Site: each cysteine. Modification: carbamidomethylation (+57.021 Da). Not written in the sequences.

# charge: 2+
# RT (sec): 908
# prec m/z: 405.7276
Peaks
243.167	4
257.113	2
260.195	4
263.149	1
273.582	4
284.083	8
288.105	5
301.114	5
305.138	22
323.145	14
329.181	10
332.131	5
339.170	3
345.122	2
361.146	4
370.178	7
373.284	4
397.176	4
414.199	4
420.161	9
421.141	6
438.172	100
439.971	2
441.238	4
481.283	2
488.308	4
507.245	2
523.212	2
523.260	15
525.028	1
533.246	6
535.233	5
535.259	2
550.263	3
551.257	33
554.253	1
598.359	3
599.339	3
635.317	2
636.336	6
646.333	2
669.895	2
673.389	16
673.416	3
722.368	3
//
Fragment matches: 243.167 y2-NH3; 260.195 y2; 301.114 GQD internal; 305.138 b3-H2O; 323.145 b3; 373.284 y3; 414.199 GQDL internal; 420.161 b4-H2O; 421.141 b4-NH3; 438.172 b4; 488.308 y4; 523.260 a5; 533.246 b5-H2O; 551.257 b5; 598.359 y5-H2O; 599.339 y5-NH3; 646.333 b6-H2O; 673.389 y6
Sequences that fit: {"HGQDLIK": "high"}
Modified residues: none; Error: +1.3 ppm; Share of listed intensity explained: 72%; Cleavages seen: 4 of 6; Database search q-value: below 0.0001; Protein: AsnC-family transcriptional regulator (CCNA_03270, A0A0H3CEG3); Neutral mass: 809.441 Da; Order not fixed by the main ion series: G2-Q3, I6-K7

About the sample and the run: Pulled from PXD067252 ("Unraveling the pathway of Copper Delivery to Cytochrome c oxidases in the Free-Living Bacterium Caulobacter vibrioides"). The sample material stems from Caulobacter vibrioides NA1000. Sample conditions: strain: NA1000; material: whole cells. Digestion enzyme: trypsin. Acquisition instrument: timsTOF Pro.